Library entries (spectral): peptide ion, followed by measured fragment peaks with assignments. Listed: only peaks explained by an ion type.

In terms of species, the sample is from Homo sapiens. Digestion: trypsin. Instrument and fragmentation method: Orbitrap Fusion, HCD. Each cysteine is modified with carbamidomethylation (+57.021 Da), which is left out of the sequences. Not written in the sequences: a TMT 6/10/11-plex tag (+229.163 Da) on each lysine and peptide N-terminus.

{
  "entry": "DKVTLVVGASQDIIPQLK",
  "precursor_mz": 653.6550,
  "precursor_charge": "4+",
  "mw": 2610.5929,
  "mass_to_charge": [198.087, 198.124, 201.123, 216.097, 226.119, 230.170, 244.093, 331.124, 345.197, 349.227, 357.738, 376.274, 451.790, 489.358, 508.330, 557.865, 600.388, 607.398, 617.418, 635.909, 671.428, 705.937, 706.440, 714.470, 714.938, 827.965, 836.487, 902.579, 1015.651, 1114.723, 1213.795, 1270.805],
  "intensity": [4, 4, 5, 10, 22, 20, 8, 16, 4, 7, 37, 47, 8, 45, 41, 75, 10, 46, 20, 62, 41, 6, 7, 100, 12, 5, 65, 5, 7, 16, 7, 4],
  "assignment": ["int. SQ-18", "int. PQ-28", "int. VT", "int. SQ", "int. PQ", "intact tag", "int. QD", "int. SQD", "b(1)", "y(4)-17^2", "y(4)^2", "y(1)", "b(4)^2", "y(2)", "b(5)^2", "b(6)^2", "y(3)-17", "b(7)^2", "y(3)", "b(8)^2", "b(9)^2", "b(10)-18^2", "b(10)-18^2 13C", "y(4)", "b(10)^2", "b(12)-17^2", "b(12)^2", "b(4)", "b(5)", "b(6)", "b(7)", "b(8)"]
}
Chance of being right: 99%

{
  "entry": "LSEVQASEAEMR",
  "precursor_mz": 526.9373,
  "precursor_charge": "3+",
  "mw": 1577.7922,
  "mass_to_charge": [158.092, 175.118, 189.086, 199.071, 201.087, 217.081, 230.169, 270.108, 288.120, 289.131, 306.158, 315.257, 343.253, 430.286, 435.202, 489.208, 506.237, 531.329, 541.319, 559.327, 630.402, 635.278, 640.383, 658.398, 722.312, 758.461, 786.455, 793.348, 904.382, 921.402],
  "intensity": [8, 22, 5, 4, 4, 7, 19, 4, 5, 5, 19, 4, 14, 16, 5, 2, 15, 13, 5, 100, 9, 8, 5, 28, 21, 3, 11, 20, 6, 3],
  "assignment": ["y(1)-17", "y(1)", "int. SE-28", "int. SE-18", "int. EA", "int. SE", "intact tag", "int. ASE-18", "int. ASE", "y(2)-17", "y(2)", "a(1)", "b(1)", "b(2)", "y(3)", "y(4)-17", "y(4)", "a(3)", "b(3)-18", "b(3)", "a(4)", "y(5)", "b(4)-18", "b(4)", "y(6)", "a(5)", "b(5)", "y(7)", "y(8)-17", "y(8)"]
}
Chance of being right: 99%

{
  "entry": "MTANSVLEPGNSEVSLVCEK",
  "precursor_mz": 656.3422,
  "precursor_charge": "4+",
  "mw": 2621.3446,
  "mass_to_charge": [133.043, 155.082, 184.071, 201.124, 202.082, 230.170, 243.134, 269.124, 324.173, 333.178, 356.156, 361.212, 376.275, 462.261, 485.198, 505.318, 533.297, 584.265, 647.338, 665.348, 706.379, 716.358, 734.370, 764.415, 805.441, 833.438, 877.497, 946.526, 964.528, 1063.594, 1075.566],
  "intensity": [11, 10, 6, 5, 7, 42, 8, 22, 7, 12, 13, 7, 56, 11, 20, 40, 27, 9, 40, 100, 11, 39, 82, 38, 14, 56, 9, 17, 30, 14, 33],
  "assignment": ["immonium C(cam)", "int. PG", "int. NS-18", "int. SL", "int. NS", "intact tag", "int. LE", "int. PGN", "y(3)-18^2", "y(3)^2", "int. PGNS", "b(1)", "y(1)", "b(2)", "int. PGNSE", "y(2)", "b(3)", "int. PGNSEV", "b(4)", "y(3)", "a(5)", "b(5)-18", "b(5)", "y(4)", "a(6)", "b(6)", "y(5)", "b(7)", "y(6)", "y(7)", "b(8)"]
}
Chance of being right: 99%

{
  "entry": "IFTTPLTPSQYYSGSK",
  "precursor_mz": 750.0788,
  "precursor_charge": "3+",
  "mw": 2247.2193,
  "mass_to_charge": [120.080, 136.075, 230.169, 295.139, 313.150, 315.258, 343.253, 376.274, 463.307, 490.319, 520.327, 591.369, 607.359, 674.406, 692.414, 770.423, 902.554, 933.484, 1003.599],
  "intensity": [100, 27, 99, 14, 14, 6, 12, 74, 9, 33, 24, 14, 41, 14, 40, 28, 17, 13, 26],
  "assignment": ["immonium F", "immonium Y", "intact tag", "int. PSQ-18", "int. PSQ", "a(1)", "b(1)", "y(1)", "y(2)", "b(2)", "y(3)", "b(3)", "y(4)", "b(4)-18", "b(4)", "y(5)", "b(6)", "y(6)", "b(7)"]
}
Chance of being right: 99%

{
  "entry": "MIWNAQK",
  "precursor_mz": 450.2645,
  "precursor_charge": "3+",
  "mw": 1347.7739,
  "mass_to_charge": [159.091, 230.169, 244.156, 333.214, 361.210, 376.274, 446.301, 474.293, 487.307, 504.331, 575.369, 660.374, 774.421],
  "intensity": [60, 100, 6, 12, 52, 90, 14, 68, 18, 25, 14, 15, 12],
  "assignment": ["immonium W", "intact tag", "y(2)-17^2", "a(1)", "b(1)", "y(1)", "a(2)", "b(2)", "y(2)-17", "y(2)", "y(3)", "b(3)", "b(4)"]
}
Chance of being right: 98%

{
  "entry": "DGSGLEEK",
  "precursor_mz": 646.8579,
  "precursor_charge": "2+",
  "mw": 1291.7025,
  "mass_to_charge": [230.170, 317.201, 345.196, 376.274, 402.218, 461.251, 489.249, 505.317, 518.276, 546.268, 616.352, 631.358, 634.364, 637.849, 659.355, 747.433, 760.403, 788.398, 804.458, 891.494, 917.441, 948.522],
  "intensity": [100, 3, 37, 33, 7, 8, 13, 25, 5, 18, 3, 15, 19, 11, 20, 2, 10, 26, 15, 9, 23, 31],
  "assignment": ["intact tag", "a(1)", "b(1)", "y(1)", "b(2)", "a(3)", "b(3)", "y(2)", "a(4)", "b(4)", "y(3)-18", "a(5)", "y(3)", "prec-18^2", "b(5)", "y(4)", "a(6)", "b(6)", "y(5)", "y(6)", "b(7)", "y(7)"]
}
Chance of being right: 99%